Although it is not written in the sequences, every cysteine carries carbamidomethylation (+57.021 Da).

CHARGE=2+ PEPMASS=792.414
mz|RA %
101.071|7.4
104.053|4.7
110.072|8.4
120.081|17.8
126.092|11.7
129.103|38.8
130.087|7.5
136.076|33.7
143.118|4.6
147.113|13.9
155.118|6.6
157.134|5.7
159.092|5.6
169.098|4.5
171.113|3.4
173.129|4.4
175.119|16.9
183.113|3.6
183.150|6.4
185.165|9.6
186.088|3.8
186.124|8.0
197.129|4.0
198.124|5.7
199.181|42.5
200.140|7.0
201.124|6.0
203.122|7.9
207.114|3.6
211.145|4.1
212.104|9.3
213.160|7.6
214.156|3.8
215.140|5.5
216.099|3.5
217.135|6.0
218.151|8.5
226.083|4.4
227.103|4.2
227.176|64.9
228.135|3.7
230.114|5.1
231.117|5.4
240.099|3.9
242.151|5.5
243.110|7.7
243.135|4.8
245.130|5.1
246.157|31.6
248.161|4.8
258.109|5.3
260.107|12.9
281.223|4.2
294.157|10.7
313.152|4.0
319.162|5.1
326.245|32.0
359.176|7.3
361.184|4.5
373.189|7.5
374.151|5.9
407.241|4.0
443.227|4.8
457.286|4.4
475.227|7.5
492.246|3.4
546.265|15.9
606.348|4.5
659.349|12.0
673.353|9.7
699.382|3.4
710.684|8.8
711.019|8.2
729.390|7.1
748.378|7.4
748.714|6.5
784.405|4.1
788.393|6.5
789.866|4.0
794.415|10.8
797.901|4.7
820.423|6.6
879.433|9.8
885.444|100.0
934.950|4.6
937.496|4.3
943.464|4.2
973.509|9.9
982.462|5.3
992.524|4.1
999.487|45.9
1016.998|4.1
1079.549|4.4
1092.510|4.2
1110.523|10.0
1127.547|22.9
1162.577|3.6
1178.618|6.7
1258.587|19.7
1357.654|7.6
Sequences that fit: {"LLVMQNPELANDAR": "99%"}
Molecular formula: C67H114N20O22S
Monoisotopic mass: 1582.8137 Da
Measured neutral mass: 1582.813 Da
Stretches of unproven order: none
Fragment matches:
  885.444 y(8)
  227.176 b(2)
  999.487 y(9)
  199.181 a(2)
  326.245 b(3)
  246.157 y(2)
  1127.547 y(10)
  1258.587 y(11)
  175.119 y(1)
  546.265 y(5)
  260.107 internal-MQ
  659.349 y(6)
  1110.523 y(10)-NH3
  185.165 internal-LV-CO
  212.104 internal-NP
  203.122 internal-VM-CO
  243.110 internal-QN
  213.160 internal-LV
  1357.654 y(12)
  475.227 y(4)
  101.071 immonium Q
  359.176 internal-VMQ
  788.393 y(7)
  374.151 internal-MQN
  215.140 internal-EL-CO
  231.117 internal-VM
  982.462 y(9)-NH3
  443.227 y(8)^2+
  243.135 internal-EL
  104.053 immonium M
  361.184 y(3)
  457.286 b(4)
  227.103 internal-PE
  186.088 internal-AN
  699.382 b(6)

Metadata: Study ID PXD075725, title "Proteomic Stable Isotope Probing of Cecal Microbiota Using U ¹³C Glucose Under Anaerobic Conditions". Experimental condition: organism: mouse cecal microbiota; treatment: 100% U-13C glucose labelling; medium: deoxygenated M9 medium with 0.3 g/L sodium thioglycolate; setting: anaerobic incubation. Peptides were generated by digestion with trypsin. How were the spectra acquired? On Orbitrap Fusion Lumos, using HCD.